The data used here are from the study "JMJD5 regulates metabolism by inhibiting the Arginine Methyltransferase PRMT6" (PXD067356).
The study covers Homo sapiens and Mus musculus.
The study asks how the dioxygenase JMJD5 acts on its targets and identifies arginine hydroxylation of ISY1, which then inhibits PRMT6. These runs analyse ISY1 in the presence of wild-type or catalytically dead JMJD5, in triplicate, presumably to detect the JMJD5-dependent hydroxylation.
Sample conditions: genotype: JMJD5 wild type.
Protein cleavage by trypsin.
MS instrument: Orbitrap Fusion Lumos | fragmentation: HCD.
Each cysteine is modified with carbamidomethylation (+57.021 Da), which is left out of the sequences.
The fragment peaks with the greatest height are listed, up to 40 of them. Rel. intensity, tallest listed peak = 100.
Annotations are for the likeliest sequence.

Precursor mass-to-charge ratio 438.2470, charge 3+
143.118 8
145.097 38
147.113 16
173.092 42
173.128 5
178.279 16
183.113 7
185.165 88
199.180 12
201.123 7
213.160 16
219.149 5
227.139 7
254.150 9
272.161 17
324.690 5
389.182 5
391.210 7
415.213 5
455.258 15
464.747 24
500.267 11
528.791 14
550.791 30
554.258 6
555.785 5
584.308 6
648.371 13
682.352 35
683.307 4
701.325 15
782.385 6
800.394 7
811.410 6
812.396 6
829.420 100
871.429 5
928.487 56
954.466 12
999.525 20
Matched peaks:
y1: 147.113
y5: 682.352
y6: 829.420
y6++: 415.213
y7: 928.487
y7++: 464.747
y8: 999.525
y8++: 500.267
y9++: 550.791
b2: 213.160
y6-H2O: 811.410
y6-NH3: 812.396
a2: 185.165
int. TA-CO: 145.097
int. TA: 173.092
int. VT-CO: 173.128
int. VT-H2O: 183.113
int. VT: 201.123
int. VTA-H2O: 254.150
int. VTA: 272.161
int. FSR: 391.210
Suggested sequence: LVTAVFSRYEK
Posterior probability: 99%
PTMs: none; Chemical formula: C61H97N15O17; Error: +0.4 ppm; Backbone bonds with an ion: 6 of 10; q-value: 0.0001